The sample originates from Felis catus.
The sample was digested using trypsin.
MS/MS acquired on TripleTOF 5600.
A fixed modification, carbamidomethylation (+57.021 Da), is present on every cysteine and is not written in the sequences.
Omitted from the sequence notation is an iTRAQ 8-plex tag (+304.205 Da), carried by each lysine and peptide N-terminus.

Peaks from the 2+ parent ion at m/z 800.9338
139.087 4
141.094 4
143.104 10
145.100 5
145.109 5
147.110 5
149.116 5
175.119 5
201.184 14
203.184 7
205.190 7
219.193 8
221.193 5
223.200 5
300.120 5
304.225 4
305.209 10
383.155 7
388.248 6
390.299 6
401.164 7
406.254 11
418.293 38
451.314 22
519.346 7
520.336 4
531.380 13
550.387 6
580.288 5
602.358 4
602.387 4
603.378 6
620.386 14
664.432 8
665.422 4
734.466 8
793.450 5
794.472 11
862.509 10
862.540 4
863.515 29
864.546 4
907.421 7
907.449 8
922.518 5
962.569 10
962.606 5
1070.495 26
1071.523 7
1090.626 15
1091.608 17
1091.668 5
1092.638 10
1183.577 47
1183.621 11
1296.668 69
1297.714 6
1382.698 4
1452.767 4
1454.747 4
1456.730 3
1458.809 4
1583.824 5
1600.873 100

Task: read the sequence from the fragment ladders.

The precursor's neutral mass is 1599.853 Da, given m/z 800.9338 and charge 2+.

With water plus a proton (19.018) as the starting point, the y ladder from the C-terminus reads:
y1 175.119: +156.101 = R
y? 580.288: +405.169 = a gap, left open
y? 907.449: +327.161 = a gap, left open
y? 1070.495: +163.046 = Y
y? 1183.577: +113.082 = L/I
Last y -> MH+ (whole peptide): 417.28 = L/I with the terminal +304.21

b series, N-terminal end first, starting from the mass of a proton (1.007):
b1 418.293: +417.286 = L/I with the terminal +304.21
b2 531.380: +113.087 = L/I
b? 922.518: +391.138 = a gap, left open

Between the cleavages of b 922.518 and y 907.449, by the precursor mass: 228.10 = maybe D + L/I, or E + V, or M + P, or N + N; order not shown
Between the cleavages of b 922.518 and y 580.288, by the precursor mass: 99.06 = V

Partial sequence: LLY<gap 228.10>V<gap 405.169>R. Leu and Ile weigh the same, so both are written L.

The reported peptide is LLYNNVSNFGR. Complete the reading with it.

228.10 = NN (calculated 228.086)
405.169 = SNFG (calculated 405.165)
The peptide's calculated mass is 1599.868 Da.

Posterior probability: 99%
Peak annotations: 175.119 [y1]; 580.288 [y5]; 907.449 [y8]; 1070.495 [y9]; 1183.577 [y10]; 418.293 [b1]; 531.380 [b2]; 922.518 [b5]; 1090.626 [b7-H2O]; 1091.608 [b7-NH3]; 390.299 [a1]; 1600.873 [p]; 305.209 [tag ion]